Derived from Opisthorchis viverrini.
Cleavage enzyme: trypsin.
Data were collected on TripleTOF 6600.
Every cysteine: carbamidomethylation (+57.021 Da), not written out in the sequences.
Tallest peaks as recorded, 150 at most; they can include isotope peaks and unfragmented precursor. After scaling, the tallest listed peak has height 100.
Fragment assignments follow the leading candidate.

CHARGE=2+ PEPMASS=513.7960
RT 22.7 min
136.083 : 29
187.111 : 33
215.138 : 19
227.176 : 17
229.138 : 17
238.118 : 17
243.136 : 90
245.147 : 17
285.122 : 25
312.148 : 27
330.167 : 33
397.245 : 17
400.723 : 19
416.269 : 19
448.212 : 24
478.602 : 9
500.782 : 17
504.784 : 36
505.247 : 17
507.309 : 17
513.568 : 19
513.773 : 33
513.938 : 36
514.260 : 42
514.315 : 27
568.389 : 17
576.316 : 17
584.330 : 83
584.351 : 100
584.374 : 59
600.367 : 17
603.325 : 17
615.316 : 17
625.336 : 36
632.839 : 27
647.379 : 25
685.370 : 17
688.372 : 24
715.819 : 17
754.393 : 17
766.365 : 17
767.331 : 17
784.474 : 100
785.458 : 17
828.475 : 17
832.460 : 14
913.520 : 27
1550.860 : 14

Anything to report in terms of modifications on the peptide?
No modifications to list.

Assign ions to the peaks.
416.269 [y3 +QLR] | 584.351 [y5 +PA] | 784.474 [y7 +SL] | 913.520 [y8 +E] | 243.136 [b2 +LE] | 330.167 [b3 +S] | 215.138 [a2]

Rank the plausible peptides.
  LESLPAQLR (confidence 90%)